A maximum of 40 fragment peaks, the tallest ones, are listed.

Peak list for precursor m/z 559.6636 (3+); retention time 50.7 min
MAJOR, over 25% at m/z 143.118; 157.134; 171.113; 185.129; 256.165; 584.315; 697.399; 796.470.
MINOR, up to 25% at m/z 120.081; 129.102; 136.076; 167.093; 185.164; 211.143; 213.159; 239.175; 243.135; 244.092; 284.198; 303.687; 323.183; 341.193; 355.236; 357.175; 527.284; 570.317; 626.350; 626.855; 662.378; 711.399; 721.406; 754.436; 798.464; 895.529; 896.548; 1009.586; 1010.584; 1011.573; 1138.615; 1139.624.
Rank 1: AVLAALENVVLGSVH[Carbamidomethyl]K
Probability: 0.75
Also possible: anything else, 0.25
Neutral mass: 1675.969 Da
Peak labels: 341.193 (y2), 527.284 (y4), 584.315 (y5), 697.399 (y6), 796.470 (y7), 895.529 (y8), 1009.586 (y9), 1138.615 (y10), 626.350 (y11++), 171.113 (b2), 284.198 (b3), 355.236 (b4), 129.102 (y1-H2O), 323.183 (y2-H2O), 143.118 (a2), 157.134 (internal LA-CO), 185.129 (internal LA), 185.164 (internal VL-CO), 213.159 (internal VL), 243.135 (internal LE), 244.092 (internal EN), 256.165 (internal LAA), 357.175 (internal LEN), 626.855 (y11++ iso1)

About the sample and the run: This one is from Burkholderia sp. H5.7(2011). Cell pellets lysed in SDS buffer with freeze-thaw and bead beating; SDS-PAGE lanes cut into four sections, in-gel trypsin digestion; nanoLC C18 60 min gradient, Q Exactive HF data-dependent MS/MS; three technical replicates. Sample conditions: strain: SRS-46; genome: SAMN08567954; material: cells; treatment: untreated (no uranium); dose: 0 µM uranium; time: 1 day; medium: 4 M medium with 0.04% yeast extract. Proteolysis was carried out with trypsin.